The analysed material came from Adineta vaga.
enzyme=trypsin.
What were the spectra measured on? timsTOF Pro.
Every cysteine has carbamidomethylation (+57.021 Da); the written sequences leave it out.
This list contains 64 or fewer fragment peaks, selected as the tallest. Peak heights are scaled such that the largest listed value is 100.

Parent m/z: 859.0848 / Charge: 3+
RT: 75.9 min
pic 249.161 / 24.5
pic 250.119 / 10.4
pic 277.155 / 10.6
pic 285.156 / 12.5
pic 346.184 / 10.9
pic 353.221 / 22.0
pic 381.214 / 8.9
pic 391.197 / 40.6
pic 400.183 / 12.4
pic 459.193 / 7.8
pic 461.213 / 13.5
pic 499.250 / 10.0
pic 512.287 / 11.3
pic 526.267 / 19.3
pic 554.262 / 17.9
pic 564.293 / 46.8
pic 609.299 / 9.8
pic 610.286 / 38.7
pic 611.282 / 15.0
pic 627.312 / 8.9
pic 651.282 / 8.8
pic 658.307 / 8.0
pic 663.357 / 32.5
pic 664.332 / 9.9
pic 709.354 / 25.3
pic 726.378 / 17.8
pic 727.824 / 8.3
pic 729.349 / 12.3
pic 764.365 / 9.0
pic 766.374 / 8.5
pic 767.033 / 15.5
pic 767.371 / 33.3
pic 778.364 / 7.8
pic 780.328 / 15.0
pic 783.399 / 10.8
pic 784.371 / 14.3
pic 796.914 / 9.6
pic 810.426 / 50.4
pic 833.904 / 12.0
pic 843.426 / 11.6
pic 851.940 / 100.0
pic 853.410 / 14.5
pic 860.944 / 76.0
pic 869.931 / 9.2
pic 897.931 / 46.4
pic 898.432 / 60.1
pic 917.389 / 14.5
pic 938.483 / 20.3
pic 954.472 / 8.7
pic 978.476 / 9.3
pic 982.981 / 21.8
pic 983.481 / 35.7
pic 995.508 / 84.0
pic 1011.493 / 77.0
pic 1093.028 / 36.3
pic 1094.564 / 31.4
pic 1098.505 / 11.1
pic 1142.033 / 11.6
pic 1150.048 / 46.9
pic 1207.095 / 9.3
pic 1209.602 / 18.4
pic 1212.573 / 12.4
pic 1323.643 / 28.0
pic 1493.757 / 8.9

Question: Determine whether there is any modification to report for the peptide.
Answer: No modifications to list.

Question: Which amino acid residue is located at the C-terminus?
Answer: Arginine, R.

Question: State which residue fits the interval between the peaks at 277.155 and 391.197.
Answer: Measured gap 114.042 versus residue mass 114.043: a match to asparagine (N).

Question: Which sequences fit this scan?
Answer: YLNYGGIGAVIGHEITHGFDDNGR, probability 0.99

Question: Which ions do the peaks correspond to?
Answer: a2 (249.161), b2 (277.155), internal GGIG (285.156), y3 (346.184), b3 (391.197), y8^2+ (459.193), y4 (461.213), a4 (526.267), b4 (554.262), b5 (611.282), b6-17 (651.282), y13^2+ (727.824), b7-17 (764.365), y22^3+ (767.033), y22^3+ isotope (767.371), y7 (780.328), y14^2+ (784.371), y15^2+ (833.904), prec-17^3+ (853.410), y17^2+ (897.931), y17^2+ isotope (898.432), y8 (917.389), y18^2+ (954.472), y19^2+ (982.981), y19^2+ isotope (983.481), y20^2+ (1011.493), y21^2+ (1093.028), y22^2+ (1150.048)